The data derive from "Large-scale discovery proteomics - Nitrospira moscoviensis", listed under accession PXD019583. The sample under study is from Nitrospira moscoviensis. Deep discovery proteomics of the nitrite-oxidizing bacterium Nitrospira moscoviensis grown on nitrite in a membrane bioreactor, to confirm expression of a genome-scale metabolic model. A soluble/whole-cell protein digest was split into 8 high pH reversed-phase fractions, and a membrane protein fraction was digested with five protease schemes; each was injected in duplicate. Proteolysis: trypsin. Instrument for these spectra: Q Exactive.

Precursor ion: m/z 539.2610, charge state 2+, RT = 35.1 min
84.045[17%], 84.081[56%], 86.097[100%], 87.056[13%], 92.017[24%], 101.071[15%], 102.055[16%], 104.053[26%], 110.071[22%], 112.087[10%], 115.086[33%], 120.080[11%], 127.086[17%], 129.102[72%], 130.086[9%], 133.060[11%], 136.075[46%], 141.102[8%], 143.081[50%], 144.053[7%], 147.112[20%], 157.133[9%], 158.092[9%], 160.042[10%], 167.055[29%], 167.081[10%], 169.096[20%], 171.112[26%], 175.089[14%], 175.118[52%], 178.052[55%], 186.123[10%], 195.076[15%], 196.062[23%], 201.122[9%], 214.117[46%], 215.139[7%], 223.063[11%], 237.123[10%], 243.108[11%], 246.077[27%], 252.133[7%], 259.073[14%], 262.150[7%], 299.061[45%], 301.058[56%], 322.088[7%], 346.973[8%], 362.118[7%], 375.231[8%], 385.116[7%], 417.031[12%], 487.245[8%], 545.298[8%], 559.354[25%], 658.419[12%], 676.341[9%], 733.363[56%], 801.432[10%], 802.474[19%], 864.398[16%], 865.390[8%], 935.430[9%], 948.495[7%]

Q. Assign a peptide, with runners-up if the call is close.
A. AAAMGMQLER
Reliability: 0.99

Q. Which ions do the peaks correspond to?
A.
| m/z | ion |
|---|---|
| 86.10 | L/I immonium |
| 733.36 | y6 |
| 175.12 | y1 |
| 143.08 | b2 |
| 214.12 | b3 |
| 115.09 | a2 |
| 104.05 | M immonium |
| 84.05 | E-H2O immonium |
| 864.40 | y7 |
| 102.06 | E immonium |
| 101.07 | Q immonium |
| 112.09 | R-NH3 immonium |
| 186.12 | a3 |
| 935.43 | y8 |
| 676.34 | y5 |
| 158.09 | y1-NH3 |
| 545.30 | y4 |

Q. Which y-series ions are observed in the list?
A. y1, y4, y5, y6, y7 and y8.

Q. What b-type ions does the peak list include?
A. b2 and b3.

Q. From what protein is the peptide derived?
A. Ferrochelatase (hemH, A0A0K2GAC0), residues 276 to 285.

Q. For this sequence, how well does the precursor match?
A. The calculated value is m/z 539.2626, and the resulting error is -3.0 ppm.